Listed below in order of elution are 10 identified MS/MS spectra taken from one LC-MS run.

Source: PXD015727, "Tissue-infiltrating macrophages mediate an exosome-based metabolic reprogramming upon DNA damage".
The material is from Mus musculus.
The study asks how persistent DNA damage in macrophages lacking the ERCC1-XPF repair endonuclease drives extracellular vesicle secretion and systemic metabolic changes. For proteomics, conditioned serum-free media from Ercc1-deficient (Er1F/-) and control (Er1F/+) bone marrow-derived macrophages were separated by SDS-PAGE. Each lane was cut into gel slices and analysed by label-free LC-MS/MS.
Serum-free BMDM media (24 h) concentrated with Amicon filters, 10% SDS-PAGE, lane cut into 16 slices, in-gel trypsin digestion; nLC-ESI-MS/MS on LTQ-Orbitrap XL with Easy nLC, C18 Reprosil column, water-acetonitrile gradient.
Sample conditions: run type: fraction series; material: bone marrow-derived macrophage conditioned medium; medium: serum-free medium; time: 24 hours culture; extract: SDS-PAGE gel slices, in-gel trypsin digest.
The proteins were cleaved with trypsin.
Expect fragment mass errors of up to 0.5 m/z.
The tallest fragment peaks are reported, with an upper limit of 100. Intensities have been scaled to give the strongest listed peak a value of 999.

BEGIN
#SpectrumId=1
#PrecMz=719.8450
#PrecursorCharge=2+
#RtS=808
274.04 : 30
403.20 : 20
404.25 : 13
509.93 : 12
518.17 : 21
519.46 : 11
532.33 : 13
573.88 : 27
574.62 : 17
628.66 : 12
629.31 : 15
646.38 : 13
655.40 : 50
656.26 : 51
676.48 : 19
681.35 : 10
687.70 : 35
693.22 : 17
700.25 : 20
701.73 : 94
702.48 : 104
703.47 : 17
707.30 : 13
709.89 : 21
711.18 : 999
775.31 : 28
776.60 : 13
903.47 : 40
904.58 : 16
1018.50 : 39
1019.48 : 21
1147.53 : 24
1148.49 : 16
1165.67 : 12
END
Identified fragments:
274.04  y2 +VR
775.31  y6
903.47  y7 +K
573.88  y9^2 +KD
655.40  y10^2 +Y
518.17  b4-H2O
1147.53  b9-H2O
711.18  precursor-H2O^2
904.58  y7 isotope
Top hit: EYKDKNEEEVR
Certainty: 99%
Other contenders: none
Formula: C60H95N17O24
Source protein: Cathepsin S (Ctss, O70370)
Residues whose order the peaks leave open: K3-D4, N6-E9, V10-R11

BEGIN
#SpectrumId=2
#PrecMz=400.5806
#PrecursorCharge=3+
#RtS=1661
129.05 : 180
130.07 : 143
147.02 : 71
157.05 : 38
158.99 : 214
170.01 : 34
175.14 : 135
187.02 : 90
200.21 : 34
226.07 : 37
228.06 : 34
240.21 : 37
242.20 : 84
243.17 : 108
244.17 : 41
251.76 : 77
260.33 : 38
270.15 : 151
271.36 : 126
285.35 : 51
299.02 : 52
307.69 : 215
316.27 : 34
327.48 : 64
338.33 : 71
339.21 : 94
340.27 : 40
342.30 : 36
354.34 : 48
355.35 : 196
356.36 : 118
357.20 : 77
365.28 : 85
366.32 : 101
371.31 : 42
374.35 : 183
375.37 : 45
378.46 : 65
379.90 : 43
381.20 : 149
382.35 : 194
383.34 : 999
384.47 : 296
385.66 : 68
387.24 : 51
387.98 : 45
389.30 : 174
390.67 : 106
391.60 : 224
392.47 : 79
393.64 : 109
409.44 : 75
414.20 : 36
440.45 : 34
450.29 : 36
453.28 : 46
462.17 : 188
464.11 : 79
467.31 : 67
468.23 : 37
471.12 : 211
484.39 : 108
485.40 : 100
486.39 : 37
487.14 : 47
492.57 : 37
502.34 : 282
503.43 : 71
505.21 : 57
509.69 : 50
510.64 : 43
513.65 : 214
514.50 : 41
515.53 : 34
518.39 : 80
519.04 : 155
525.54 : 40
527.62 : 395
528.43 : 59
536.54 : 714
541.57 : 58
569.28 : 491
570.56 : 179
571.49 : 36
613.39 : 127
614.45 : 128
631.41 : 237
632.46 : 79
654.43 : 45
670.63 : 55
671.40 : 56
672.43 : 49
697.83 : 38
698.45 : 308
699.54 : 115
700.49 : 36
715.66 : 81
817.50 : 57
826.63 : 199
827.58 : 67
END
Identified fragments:
260.33  y2 +LK
374.35  y3 +N
502.34  y4 +K
631.41  y5 +E
817.50  y6 +W
270.15  b2 +RL
383.34  b3 +I
569.28  b4 +W
698.45  b5 +E
826.63  b6 +K
471.12  b7^2 +N
527.62  b8^2 +L
365.28  b3-H2O
366.32  b3-NH3
355.35  a3
129.05  y1-H2O or a1
242.20  a2 or y2-H2O
158.99  immonium W
375.37  y3 isotope
384.47  b3 isotope
503.43  y4 isotope
632.46  y5 isotope
699.54  b5 isotope
827.58  b6 isotope
Top hit: RLIWEKNLK
Certainty: 99%
Other contenders: none
Formula: C56H94N16O13
Residues whose order the peaks leave open: R1-L2

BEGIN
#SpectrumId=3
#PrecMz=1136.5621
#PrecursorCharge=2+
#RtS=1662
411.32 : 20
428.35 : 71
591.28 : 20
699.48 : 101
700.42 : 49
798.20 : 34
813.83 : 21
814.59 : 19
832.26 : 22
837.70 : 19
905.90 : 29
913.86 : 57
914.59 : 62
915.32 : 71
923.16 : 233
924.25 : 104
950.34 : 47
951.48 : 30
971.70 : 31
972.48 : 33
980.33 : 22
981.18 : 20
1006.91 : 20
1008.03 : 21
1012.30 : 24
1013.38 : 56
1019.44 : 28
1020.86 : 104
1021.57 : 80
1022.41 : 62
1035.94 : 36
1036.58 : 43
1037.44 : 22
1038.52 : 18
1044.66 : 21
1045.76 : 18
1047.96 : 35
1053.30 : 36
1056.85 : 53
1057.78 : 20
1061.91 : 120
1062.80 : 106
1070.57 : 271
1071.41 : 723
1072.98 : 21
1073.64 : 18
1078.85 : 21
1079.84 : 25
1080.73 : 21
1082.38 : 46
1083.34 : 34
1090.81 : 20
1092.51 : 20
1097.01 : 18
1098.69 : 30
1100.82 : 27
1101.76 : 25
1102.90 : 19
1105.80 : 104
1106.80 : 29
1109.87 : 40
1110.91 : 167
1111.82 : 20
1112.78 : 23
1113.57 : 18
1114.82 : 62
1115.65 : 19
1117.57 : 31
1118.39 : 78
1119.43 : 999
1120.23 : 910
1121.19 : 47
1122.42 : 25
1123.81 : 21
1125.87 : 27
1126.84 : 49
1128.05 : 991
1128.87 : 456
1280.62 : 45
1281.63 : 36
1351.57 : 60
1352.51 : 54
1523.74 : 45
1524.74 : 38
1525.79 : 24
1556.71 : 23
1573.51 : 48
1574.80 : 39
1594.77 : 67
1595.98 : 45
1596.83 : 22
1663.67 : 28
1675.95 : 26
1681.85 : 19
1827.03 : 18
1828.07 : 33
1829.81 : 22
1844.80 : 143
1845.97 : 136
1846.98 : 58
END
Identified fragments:
1105.80  y11
1044.66  y19^2
699.48  b6
1110.91  b9 +NHC(+57.02)
1280.62  b11 +GL
1523.74  b14 +ATA
1594.77  b15 +A
1681.85  b16 +S
1070.57  b20^2
1556.71  y15-NH3
923.16  y17^2 or b17^2
1844.80  y17 or b17
1128.05  precursor-H2O^2
700.42  b6 isotope
1106.80  y11 isotope
1111.82  b9 isotope
1281.63  b11 isotope
1524.74  b14 isotope
Top hit: IAKDRDNHC(+57.02)GLATAASYPVVN
Certainty: 85%
Other contenders: IAKRDDNHC(+57.02)GLATAASYPVVN, 15%
Formula: C96H154N30O32S
Source protein: Procathepsin L (Ctsl, P06797)
Residues whose order the peaks leave open: I1-A2, K3-D6, N7-C9, A12-A14, Y17-V20

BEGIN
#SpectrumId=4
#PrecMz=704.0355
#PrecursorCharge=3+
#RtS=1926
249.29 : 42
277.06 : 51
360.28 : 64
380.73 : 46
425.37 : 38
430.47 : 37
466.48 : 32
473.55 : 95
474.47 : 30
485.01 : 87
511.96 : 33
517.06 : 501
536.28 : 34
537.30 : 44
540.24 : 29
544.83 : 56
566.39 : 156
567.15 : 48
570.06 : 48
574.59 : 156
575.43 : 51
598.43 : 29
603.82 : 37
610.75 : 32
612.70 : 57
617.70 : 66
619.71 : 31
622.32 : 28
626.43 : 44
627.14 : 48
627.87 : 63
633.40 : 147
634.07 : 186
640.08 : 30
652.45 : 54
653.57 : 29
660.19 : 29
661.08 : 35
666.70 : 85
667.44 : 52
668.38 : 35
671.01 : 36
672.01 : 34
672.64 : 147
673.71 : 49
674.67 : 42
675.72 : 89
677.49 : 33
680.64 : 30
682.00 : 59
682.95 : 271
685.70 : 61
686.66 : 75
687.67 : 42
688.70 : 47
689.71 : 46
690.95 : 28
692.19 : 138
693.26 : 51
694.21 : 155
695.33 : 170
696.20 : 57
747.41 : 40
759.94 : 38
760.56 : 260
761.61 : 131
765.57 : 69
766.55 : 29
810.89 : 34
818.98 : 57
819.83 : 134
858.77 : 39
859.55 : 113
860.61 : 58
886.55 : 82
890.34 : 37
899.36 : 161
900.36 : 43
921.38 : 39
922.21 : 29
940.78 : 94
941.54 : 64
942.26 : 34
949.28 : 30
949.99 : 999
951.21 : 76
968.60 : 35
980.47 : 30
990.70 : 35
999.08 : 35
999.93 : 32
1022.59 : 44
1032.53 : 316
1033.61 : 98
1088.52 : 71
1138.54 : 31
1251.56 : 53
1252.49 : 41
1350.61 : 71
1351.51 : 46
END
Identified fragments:
360.28  y3 +KGR
473.55  y4 +L
574.59  y5 +T
760.56  y6 +W
859.55  y7 +V
1022.59  y8 +Y
899.36  y15^2
666.70  y17^3 +VT
747.41  b7
1088.52  b10 +RNA
675.72  b12^2 +YV
819.83  b14^2 +WT
886.55  b8-NH3
575.43  y5 isotope
761.61  y6 isotope
860.61  y7 isotope
Top hit: IVTC(+57.02)GTDRNAYVWTLKGR
Certainty: 99%
Other contenders: none
Formula: C92H148N28O27S
Source protein: Actin-related protein 2/3 complex subunit 1B (Arpc1b, Q9WV32)
Residues whose order the peaks leave open: V2-T3, C4-D7, R8-A10, K16-R18

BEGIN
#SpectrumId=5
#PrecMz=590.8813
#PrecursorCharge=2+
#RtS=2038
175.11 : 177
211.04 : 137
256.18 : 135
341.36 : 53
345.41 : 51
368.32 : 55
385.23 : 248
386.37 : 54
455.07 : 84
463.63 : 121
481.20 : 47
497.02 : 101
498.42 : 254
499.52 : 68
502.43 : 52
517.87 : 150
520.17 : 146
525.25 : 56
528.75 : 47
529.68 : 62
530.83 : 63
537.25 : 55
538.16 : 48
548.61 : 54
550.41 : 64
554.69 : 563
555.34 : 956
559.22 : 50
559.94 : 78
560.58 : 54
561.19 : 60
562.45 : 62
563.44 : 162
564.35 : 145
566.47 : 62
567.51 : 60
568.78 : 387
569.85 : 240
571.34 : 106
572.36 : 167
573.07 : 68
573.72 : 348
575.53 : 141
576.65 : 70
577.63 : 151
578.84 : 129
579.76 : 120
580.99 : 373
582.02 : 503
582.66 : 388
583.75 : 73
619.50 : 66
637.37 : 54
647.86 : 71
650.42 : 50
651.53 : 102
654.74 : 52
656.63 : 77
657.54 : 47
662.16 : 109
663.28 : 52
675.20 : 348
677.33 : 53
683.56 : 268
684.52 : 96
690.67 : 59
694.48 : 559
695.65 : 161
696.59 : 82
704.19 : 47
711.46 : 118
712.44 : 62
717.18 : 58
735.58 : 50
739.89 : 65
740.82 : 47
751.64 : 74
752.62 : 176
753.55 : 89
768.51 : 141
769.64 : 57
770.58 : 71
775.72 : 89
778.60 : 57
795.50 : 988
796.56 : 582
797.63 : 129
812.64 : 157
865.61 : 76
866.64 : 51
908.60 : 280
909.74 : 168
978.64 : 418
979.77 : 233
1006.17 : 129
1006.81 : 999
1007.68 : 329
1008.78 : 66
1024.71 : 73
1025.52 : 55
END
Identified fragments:
175.11  y1 +R
385.23  y3 +PI
498.42  y4 +L
711.46  y6 +GR
812.64  y7 +T
463.63  y8^2 +L
520.17  y9^2 +L
555.34  y10^2 +A
256.18  b3 +AAL
683.56  b7
1006.81  b10 +LPI
368.32  y3-NH3
908.60  y8-NH3
778.60  b8-H2O
341.36  a4
582.02  precursor-H2O^2
386.37  y3 isotope
499.52  y4 isotope
684.52  b7 isotope
712.44  y6 isotope
909.74  y8-NH3 isotope
1007.68  b10 isotope
Top hit: AALLTGRLPIR
Certainty: 99%
Other contenders: none
Formula: C53H97N17O13
Source protein: N-acetylgalactosamine-6-sulfatase (Galns, Q571E4)
Residues whose order the peaks leave open: G6-R7, P9-I10

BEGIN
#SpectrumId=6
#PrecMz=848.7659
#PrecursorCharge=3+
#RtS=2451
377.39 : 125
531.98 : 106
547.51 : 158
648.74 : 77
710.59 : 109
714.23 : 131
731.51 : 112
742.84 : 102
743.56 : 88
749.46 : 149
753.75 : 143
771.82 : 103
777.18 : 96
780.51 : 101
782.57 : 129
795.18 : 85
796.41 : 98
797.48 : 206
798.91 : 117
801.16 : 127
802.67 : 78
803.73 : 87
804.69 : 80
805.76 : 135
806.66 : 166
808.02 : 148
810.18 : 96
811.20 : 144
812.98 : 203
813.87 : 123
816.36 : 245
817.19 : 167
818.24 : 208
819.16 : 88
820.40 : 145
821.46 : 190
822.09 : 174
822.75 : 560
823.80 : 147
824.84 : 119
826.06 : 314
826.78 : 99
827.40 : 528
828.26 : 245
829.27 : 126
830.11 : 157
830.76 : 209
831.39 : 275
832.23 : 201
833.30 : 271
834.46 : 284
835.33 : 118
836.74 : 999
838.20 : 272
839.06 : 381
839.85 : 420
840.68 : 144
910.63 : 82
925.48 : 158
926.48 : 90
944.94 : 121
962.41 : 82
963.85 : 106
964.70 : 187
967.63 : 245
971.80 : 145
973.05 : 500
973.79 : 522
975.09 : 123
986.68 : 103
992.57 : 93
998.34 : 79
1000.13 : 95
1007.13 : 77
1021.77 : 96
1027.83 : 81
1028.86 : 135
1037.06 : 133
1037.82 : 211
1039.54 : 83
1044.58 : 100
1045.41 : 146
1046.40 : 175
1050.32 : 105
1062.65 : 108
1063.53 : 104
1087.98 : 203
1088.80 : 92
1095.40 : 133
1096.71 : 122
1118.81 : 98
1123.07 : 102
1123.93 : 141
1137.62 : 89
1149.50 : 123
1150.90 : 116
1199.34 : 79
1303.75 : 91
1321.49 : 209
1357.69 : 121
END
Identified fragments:
925.48  y7
1062.65  y8 +H
1149.50  y9 +S
802.67  y14^2
973.05  y18^2
1037.06  y19^2 +K
1123.07  y21^2 +AT
1039.54  b11
1096.71  b12 +G
820.40  y6-H2O
1044.58  b21^2 or y8-H2O
926.48  y7 isotope
Top hit: EAVATKGPVSVGIDASHSSFFFYK
Certainty: 99%
Other contenders: none
Formula: C118H174N28O35
Source protein: Cathepsin S (Ctss, O70370)
Residues whose order the peaks leave open: E1-V3, A4-T5, G7-S10, I13-A15, S18-K24

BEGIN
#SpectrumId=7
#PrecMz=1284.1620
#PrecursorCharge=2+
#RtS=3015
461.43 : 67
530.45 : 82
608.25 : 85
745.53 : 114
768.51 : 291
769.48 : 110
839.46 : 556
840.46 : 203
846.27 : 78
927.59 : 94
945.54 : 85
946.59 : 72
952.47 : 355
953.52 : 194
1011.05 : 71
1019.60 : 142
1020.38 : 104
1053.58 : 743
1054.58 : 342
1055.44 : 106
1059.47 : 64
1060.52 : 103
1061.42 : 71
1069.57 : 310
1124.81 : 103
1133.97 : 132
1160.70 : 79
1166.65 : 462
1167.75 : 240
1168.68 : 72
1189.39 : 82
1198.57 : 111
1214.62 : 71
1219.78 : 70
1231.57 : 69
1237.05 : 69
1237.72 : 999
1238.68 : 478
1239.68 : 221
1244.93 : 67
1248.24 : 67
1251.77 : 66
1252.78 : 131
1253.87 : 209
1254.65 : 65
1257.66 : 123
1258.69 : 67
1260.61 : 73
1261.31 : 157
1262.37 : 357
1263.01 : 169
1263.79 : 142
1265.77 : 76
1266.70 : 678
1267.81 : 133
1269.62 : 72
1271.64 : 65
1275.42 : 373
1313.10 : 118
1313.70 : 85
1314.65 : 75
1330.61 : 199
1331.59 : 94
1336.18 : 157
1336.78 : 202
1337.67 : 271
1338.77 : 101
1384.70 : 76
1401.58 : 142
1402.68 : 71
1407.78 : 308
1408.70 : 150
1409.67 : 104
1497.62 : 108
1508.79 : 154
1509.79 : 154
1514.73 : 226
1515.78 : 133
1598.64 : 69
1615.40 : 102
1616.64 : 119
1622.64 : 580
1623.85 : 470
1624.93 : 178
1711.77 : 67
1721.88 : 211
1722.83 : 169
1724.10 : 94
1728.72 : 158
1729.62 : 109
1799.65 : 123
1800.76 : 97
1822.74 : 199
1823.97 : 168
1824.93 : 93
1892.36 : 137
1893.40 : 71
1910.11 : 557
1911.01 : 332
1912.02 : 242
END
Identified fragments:
461.43  y4
608.25  y5 +F
768.51  y6 +C(+57.02)
839.46  y7 +A
952.47  y8 +L
1053.58  y9 +T
1166.65  y10 +L
1237.72  y11 +A
1336.78  y12 +V
1407.78  y13 +A
1508.79  y14 +T
1721.88  y16 +VN
1910.11  y18 +ST
1019.60  y19^2 +K
1069.57  y20^2 +V
745.53  b7
945.54  b9 +TV
1059.47  b10 +N
1160.70  b11 +T
1231.57  b12 +A
1330.61  b13 +V
1514.73  b15 +AL
1219.78  y11-H2O
927.59  b9-H2O
1214.62  b12-NH3
1313.70  b13-NH3
1384.70  b14-NH3
1275.42  precursor-H2O^2
769.48  y6 isotope
840.46  y7 isotope
953.52  y8 isotope
1054.58  y9 isotope
1167.75  y10 isotope
1238.68  y11 isotope
1314.65  b13-NH3 isotope
1331.59  b13 isotope
1408.70  y13 isotope
1509.79  y14 isotope
1515.78  b15 isotope
1722.83  y16 isotope
1911.01  y18 isotope
Top hit: TAEEVKSTVNTAVALTLAC(+57.02)FGTQR
Certainty: 99%
Other contenders: none
Formula: C109H183N31O38S
Source protein: Arginase-1 (Arg1, Q61176)
Residues whose order the peaks leave open: T1-E4, G21-R24

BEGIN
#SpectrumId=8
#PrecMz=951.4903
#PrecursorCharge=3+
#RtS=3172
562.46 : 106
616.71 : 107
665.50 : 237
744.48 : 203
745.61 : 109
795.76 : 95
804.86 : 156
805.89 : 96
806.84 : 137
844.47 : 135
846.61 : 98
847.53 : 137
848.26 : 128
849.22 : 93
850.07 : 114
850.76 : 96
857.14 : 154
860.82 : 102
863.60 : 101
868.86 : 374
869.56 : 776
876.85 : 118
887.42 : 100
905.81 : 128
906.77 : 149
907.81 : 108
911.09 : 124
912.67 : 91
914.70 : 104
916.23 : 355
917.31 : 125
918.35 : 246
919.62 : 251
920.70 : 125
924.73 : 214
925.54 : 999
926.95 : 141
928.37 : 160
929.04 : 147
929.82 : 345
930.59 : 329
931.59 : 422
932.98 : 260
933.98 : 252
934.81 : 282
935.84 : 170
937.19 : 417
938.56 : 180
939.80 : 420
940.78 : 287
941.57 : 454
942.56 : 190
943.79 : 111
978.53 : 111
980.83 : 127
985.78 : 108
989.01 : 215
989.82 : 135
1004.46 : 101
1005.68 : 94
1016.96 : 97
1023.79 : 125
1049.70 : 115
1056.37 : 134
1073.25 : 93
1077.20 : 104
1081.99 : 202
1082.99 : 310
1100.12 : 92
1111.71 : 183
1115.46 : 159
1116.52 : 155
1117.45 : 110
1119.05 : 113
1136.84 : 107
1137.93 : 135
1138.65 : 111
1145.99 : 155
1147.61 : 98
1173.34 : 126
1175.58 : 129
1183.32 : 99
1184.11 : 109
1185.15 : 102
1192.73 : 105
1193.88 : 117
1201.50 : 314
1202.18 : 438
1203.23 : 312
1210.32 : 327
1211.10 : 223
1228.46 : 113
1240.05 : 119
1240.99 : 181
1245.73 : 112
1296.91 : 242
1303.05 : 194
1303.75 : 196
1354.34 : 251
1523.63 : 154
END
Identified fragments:
744.48  y6
665.50  y11^2
989.01  y16^2
1081.99  y17^2 +W
1145.99  y18^2 +Q
1210.32  y19^2 +Q
868.86  y21^3 +GK
1004.46  b8
1245.73  b10 +QL
1523.63  b12 +YD
869.56  b14^2 +TL
1119.05  b18^2
1183.32  b19^2 +Q
1240.05  b20^2 +N
1296.91  b21^2 +L
1115.46  y9 or b9-NH3
745.61  y6 isotope
Top hit: TFGKQQWQQLYDTLNAWKQNLNK
Certainty: 99%
Other contenders: none
Formula: C130H194N36O37
Source protein: Eukaryotic translation initiation factor 3 subunit M (Eif3m, Q99JX4)
Residues whose order the peaks leave open: T1-F2, G3-K4, Q9-L10, Y11-D12, T13-L14, N15-W17, N22-K23

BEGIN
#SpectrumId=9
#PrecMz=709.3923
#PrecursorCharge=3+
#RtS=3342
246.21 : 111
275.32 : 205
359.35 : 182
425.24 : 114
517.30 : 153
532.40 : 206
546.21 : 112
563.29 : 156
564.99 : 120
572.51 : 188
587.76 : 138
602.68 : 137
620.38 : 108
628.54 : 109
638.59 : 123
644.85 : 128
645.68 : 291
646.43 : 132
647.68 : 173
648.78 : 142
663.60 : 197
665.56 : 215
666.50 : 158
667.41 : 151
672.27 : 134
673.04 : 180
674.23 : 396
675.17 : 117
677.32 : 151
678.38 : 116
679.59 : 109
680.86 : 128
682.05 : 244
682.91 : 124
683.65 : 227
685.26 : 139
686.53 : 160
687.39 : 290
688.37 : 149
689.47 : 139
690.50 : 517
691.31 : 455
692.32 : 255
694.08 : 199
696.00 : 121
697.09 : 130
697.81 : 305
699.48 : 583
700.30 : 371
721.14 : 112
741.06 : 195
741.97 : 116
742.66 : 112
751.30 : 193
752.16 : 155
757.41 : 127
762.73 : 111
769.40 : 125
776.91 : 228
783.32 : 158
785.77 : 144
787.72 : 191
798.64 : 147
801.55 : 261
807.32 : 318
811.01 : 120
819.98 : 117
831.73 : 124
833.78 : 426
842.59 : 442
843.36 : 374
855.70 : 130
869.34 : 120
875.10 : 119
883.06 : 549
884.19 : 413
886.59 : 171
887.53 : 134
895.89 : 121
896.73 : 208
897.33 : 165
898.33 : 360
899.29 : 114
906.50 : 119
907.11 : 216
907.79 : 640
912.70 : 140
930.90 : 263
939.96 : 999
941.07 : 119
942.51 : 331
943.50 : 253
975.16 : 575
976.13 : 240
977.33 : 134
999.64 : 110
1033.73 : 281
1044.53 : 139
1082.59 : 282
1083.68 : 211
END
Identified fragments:
275.32  y2 +KK
532.40  y5 +AAD
645.68  y6 +L
801.55  y8 +GV
807.32  y14^2
842.59  y15^2 +A
907.11  y16^2 +E
942.51  y17^2 +A
896.73  b8
1082.59  b9 +W
833.78  b15^2
869.34  b16^2 +A
663.60  b11^2 or y12-H2O^2
1083.68  b9 isotope
Top hit: (+42.01)-SLAEAIRLWNEGVLAADKK
Certainty: 99%
Other contenders: none
Formula: C95H156N26O29
Source protein: Neutrophil cytosol factor 2 (Ncf2, O70145)
Residues whose order the peaks leave open: S1-L2, I6-L8, N10-E11, G12-V13

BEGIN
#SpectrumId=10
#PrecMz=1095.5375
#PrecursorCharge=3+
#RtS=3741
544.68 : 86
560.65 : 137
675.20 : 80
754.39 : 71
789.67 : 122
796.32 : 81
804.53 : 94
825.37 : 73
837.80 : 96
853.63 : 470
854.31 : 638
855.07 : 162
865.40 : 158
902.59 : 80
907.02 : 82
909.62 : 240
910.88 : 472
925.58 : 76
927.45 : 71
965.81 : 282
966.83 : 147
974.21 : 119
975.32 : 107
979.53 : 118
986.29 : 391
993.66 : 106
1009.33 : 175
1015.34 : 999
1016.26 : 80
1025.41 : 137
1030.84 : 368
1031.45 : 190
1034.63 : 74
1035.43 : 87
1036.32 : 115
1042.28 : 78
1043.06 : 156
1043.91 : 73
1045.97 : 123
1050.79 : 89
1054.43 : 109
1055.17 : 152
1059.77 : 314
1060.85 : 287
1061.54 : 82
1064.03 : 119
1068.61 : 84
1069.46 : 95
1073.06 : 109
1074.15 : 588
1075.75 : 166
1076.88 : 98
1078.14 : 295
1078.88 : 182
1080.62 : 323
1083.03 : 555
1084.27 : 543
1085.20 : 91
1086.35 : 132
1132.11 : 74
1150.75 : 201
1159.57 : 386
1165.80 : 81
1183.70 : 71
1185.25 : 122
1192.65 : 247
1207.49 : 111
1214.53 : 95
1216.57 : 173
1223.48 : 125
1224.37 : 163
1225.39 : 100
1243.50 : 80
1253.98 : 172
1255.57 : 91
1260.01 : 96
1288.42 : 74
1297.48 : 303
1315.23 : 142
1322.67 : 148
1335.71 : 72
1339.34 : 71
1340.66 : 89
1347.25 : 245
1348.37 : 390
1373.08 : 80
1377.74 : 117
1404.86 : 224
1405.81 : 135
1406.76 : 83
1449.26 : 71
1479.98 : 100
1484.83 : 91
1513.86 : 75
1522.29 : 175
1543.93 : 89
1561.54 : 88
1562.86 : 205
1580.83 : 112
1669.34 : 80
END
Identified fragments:
789.67  y14^2
825.37  y15^2 +A
853.63  y16^2 +G
974.21  y18^2 +QI
1030.84  y19^2 +L
1159.57  y21^2 +QE
1223.48  y22^2 +Q
1404.86  y25^2 +DTM(+15.99)
986.29  y26^3 +F
854.31  b15^2
1192.65  b21^2
1207.49  b10-H2O
1183.70  b21-H2O^2
1347.25  y24^2 or b24-H2O^2
Top hit: EISFDTM(+15.99)QQELQIGADDVEAFVIDAVRTK
Certainty: 90%
Other contenders: none
Formula: C142H226N36O51S
Source protein: Eukaryotic translation initiation factor 3 subunit M (Eif3m, Q99JX4)
Residues whose order the peaks leave open: E1-S3, D5-M7, Q9-E10, Q12-I13, D16-F21, V22-K29